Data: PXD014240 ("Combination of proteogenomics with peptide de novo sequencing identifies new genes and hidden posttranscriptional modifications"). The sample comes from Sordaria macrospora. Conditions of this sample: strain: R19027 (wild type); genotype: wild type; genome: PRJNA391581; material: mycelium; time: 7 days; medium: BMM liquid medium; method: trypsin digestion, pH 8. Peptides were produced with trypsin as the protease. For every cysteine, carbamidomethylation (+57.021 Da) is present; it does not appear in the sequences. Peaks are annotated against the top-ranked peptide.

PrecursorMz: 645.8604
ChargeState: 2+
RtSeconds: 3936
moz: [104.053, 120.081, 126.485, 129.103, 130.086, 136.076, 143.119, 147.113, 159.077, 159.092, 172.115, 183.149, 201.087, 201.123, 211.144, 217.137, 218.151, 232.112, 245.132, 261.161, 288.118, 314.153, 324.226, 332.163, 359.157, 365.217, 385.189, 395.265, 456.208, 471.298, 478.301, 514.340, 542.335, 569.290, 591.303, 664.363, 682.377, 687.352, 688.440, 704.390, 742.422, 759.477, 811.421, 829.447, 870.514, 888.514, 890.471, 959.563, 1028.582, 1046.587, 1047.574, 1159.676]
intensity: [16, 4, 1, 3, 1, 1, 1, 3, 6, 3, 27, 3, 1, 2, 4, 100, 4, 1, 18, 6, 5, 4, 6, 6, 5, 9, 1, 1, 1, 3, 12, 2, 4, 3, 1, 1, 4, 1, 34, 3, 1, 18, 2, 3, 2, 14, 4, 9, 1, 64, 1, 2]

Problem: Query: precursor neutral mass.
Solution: The expression (m/z − 1.00728) × 2 evaluates to 1289.706 Da.

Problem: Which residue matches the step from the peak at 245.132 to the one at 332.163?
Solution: They sit 87.031 apart, and that matches serine (S) (residue mass 87.032).

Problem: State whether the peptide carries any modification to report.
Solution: No reportable modification.

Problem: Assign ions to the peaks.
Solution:
| m/z | ion |
|---|---|
| 147.113 | y1+ +K |
| 218.151 | y2+ +A |
| 365.217 | y3+ +F |
| 478.301 | y4+ +L |
| 688.440 | y6+ +PI |
| 759.477 | y7+ +A |
| 888.514 | y8+ +E |
| 959.563 | y9+ +A |
| 1046.587 | y10+ +S |
| 1159.676 | y11+ +I |
| 245.132 | b2+ +MI |
| 332.163 | b3+ +S |
| 129.103 | y1-H2O+ |
| 130.086 | y1-NH3+ |
| 201.123 | y2-NH3+ |
| 870.514 | y8-H2O+ |
| 1028.582 | y10-H2O+ |
| 314.153 | b3-H2O+ |
| 385.189 | b4-H2O+ |
| 217.137 | a2+ |
| 159.077 | int SA |
| 183.149 | int PI-CO |
| 201.087 | int AE |
| 211.144 | int PI |
| 261.161 | int LF |
| 288.118 | int SAE |
| 324.226 | int PIL |
| 359.157 | int SAEA |
| 395.265 | int APIL |
| 471.298 | int PILF |
| 542.335 | int PILFA |
| 104.053 | immonium M |
| 120.081 | immonium F |

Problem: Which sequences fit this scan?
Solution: MISAEAPILFAK - confident

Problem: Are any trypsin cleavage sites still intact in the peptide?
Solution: Missed cleavages: none.

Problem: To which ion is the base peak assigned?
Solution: The peak at m/z 217.137 is assigned to a2+, which represents the first 2 residues (MI), charge 1+, minus CO.

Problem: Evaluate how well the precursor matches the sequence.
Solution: The computed m/z is 645.8599; the error is therefore +0.7 ppm.

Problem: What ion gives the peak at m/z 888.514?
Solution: Assignment for m/z 888.514: y8+, i.e. the last 8 residues (EAPILFAK), charge 1+.